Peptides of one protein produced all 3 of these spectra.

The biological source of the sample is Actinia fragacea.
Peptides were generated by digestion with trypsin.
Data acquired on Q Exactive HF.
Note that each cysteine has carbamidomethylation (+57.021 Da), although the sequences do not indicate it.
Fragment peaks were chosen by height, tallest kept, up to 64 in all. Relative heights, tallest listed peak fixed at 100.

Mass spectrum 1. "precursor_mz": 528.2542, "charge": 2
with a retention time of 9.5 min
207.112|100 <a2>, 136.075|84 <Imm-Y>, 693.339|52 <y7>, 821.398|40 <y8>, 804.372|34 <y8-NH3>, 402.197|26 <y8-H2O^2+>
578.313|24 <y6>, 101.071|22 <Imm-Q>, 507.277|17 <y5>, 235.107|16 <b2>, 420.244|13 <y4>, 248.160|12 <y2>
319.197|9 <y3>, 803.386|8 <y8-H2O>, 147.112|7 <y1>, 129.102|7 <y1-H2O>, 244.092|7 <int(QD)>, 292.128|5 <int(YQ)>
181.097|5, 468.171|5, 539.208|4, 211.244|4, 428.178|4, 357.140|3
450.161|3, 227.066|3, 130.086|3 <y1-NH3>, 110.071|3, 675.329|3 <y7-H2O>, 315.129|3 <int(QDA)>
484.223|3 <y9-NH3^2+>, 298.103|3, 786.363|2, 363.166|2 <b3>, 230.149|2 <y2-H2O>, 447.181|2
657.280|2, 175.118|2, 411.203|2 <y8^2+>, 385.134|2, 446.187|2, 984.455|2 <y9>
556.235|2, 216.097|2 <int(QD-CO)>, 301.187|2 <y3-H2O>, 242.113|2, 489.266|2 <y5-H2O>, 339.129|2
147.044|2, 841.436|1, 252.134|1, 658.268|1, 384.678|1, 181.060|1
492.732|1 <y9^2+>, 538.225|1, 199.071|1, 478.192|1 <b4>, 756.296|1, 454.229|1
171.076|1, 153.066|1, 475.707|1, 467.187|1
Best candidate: AYQDASTATK, 99%

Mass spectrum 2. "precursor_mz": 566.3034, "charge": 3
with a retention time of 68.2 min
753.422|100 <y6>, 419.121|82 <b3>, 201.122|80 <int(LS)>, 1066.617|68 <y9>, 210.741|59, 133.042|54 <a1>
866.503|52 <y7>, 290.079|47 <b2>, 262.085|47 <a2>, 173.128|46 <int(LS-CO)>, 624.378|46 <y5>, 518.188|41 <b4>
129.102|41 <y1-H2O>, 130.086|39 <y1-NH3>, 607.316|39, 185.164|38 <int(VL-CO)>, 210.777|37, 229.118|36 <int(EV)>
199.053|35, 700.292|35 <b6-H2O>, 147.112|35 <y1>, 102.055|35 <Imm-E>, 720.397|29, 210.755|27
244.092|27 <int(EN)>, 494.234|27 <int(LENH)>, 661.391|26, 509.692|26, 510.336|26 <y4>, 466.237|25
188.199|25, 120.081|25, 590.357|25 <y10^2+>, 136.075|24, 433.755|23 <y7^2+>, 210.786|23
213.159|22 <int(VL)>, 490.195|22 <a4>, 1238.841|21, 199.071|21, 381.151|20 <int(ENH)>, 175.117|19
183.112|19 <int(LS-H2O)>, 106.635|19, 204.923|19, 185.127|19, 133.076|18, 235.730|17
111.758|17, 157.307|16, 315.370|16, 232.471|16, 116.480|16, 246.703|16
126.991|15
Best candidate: CEEVLSLLENHLLK, 99%

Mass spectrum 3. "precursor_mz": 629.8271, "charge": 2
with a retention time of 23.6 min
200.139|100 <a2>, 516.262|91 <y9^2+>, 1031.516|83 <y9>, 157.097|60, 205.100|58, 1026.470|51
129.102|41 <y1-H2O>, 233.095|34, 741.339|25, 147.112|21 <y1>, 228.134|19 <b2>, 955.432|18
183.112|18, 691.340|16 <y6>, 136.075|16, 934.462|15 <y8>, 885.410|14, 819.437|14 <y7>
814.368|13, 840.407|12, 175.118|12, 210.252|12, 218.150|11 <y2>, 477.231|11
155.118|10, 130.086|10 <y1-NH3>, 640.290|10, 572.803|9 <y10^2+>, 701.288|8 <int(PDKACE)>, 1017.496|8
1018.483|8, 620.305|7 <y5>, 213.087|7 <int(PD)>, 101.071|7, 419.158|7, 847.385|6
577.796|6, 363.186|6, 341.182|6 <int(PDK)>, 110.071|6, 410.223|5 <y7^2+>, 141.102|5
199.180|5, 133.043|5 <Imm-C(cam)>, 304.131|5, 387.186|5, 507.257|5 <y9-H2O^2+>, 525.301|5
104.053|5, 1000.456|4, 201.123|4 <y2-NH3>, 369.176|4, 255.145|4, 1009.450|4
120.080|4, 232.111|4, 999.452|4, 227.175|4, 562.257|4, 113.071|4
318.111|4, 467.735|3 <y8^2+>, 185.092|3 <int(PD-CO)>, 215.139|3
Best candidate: NLPDKACELAK, 99%

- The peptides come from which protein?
  14-3-3-like protein 2 (LOC116301142, A0A6P8IGQ7, Actinia tenebrosa).

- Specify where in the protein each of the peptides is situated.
  CEEVLSLLENHLLK (96-109), AYQDASTATK (156-165), NLPDKACELAK (190-200).

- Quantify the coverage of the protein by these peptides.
  Coverage 14% (35/249 residues).